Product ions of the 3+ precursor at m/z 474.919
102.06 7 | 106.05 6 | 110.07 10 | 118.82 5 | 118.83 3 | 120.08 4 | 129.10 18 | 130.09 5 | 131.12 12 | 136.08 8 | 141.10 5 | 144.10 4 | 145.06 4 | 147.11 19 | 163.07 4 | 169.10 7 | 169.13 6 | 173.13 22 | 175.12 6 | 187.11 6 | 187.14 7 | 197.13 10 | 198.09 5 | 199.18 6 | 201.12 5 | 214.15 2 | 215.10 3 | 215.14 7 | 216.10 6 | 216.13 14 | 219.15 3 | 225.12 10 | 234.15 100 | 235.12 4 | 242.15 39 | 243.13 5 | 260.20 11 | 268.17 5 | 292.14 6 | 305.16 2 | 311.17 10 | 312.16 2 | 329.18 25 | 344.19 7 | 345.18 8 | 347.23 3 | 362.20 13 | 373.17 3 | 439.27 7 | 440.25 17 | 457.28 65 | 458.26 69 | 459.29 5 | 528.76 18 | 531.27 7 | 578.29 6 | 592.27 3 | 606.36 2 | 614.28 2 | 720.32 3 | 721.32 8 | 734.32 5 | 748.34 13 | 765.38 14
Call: APVVPGHPHPAGMR, 90%
Formula: C63H99N21O15S
Cleavages seen: 6 of 13
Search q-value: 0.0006
Taxon: Gallus gallus
Measured neutral mass: 1421.735 Da
Order not fixed by the main ion series: A1-P2, P5-H7, P8-H9, P10-M13
Identified fragments: H immonium at 110.07, a2 at 141.10, b2 at 169.10, y1 at 175.12, b3 at 268.17, y10++ at 528.76, y5 at 531.27, y11++ at 578.29, y7 at 765.38

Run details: The sample: organism: Gallus gallus; fraction: high-pH fraction 7. Cleaved with trypsin. Which instrument and fragmentation? Q Exactive and HCD.